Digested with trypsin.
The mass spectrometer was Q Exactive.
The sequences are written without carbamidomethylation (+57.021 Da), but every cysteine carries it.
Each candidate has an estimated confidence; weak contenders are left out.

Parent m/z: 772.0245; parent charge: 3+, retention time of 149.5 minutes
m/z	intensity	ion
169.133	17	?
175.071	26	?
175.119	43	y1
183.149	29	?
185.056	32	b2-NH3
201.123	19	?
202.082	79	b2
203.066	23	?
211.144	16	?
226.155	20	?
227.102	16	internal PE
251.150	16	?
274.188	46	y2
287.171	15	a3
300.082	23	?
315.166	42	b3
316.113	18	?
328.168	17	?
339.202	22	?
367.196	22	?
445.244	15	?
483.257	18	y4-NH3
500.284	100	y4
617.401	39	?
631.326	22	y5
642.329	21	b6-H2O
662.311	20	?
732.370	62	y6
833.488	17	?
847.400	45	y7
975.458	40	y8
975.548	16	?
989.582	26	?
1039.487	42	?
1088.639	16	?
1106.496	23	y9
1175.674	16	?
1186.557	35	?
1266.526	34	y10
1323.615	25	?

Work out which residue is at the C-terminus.
Arginine (R)

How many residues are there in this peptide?
Its length is 19 residues.

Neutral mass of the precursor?
With 1.00728 as the proton mass, (m/z − 1.00728) × 3 = 2313.052 Da.

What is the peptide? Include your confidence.
SNIMTLLFQCMQDTMPEVR
Posterior probability: 99%
Not ruled out: none found

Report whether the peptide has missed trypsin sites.
There are none.

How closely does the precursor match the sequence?
Calculated m/z: 772.0281; error: -4.7 ppm.

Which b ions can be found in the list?
b2 and b3.

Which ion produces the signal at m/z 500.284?
You are looking at y4 at m/z 500.284, which corresponds to the last 4 residues (PEVR), charge 1+.